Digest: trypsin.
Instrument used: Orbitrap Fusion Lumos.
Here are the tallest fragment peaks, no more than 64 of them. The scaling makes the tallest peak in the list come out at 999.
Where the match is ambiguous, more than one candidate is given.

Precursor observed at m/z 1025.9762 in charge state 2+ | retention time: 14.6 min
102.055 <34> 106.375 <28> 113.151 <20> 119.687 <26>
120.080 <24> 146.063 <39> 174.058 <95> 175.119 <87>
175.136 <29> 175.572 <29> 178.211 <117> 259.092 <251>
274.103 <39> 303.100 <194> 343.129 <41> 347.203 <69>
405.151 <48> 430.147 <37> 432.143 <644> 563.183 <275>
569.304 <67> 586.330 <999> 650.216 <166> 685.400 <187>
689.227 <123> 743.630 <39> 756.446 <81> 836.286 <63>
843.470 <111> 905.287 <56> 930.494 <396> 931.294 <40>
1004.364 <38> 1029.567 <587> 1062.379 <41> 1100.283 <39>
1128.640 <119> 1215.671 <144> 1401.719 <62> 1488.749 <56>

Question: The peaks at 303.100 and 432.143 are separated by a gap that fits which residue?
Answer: It works out to 129.043, which fits glutamate (E) (residue mass 129.043).

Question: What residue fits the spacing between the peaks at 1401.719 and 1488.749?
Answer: gap=87.030; residue=serine (S); residue mass=87.032

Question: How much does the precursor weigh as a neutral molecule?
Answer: First m/z − 1.00728, then × 2: 2049.938 Da.

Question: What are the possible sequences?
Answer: (+42.01)-MEEMSGESVVSSAVPAAATR, very high, 99%

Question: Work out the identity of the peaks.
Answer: 586.330 is y6, 432.143 is b3, 1029.567 is y11, 930.494 is y10, 563.183 is b4, 259.092 is int EE, 303.100 is b2, 685.400 is y7, 650.216 is b5, 1215.671 is y13, 689.227 is b6-H2O, 1128.640 is y12, 843.470 is y9, 174.058 is b1, 175.119 is y1, 756.446 is y8, 347.203 is y3, 569.304 is y6-NH3, 836.286 is b7, 1401.719 is y15, 1488.749 is y16, 905.287 is b8-H2O, 274.103 is int SGE, 146.063 is a1, 1004.364 is b9-H2O, 102.055 is imm E